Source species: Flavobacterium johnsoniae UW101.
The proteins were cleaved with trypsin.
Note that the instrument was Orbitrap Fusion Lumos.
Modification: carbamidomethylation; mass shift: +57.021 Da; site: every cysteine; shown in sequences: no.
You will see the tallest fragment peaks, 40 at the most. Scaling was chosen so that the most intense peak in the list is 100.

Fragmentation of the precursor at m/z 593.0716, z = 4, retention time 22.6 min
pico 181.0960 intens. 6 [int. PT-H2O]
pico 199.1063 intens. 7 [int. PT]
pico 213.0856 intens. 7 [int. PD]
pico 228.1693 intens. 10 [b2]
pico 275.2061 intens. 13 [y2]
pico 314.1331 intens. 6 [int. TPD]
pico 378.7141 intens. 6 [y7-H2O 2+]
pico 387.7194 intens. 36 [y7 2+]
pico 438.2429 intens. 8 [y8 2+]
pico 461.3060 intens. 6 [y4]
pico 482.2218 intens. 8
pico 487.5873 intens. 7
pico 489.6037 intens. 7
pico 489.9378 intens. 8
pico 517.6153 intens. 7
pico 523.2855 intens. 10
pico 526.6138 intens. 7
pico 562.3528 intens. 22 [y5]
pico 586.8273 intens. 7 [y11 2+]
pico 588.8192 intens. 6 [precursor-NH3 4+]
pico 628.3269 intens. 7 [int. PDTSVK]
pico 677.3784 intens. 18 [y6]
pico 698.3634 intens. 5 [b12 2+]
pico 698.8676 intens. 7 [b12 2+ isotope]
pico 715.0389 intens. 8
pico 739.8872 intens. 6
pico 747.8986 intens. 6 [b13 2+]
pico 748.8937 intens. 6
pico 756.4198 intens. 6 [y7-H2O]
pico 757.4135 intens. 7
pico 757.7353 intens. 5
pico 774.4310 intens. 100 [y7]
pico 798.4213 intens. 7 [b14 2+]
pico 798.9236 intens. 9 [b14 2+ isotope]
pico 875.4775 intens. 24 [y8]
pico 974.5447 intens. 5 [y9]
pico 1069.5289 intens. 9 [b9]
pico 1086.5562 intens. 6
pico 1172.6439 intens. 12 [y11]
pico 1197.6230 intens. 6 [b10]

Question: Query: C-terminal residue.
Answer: Lysine (K).

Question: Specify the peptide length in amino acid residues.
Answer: 21 residues in total.

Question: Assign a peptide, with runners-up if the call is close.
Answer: VKDM[+15.9949]IEHSLKPTVTPDTSVKK
Confidence in the match: firm, 99%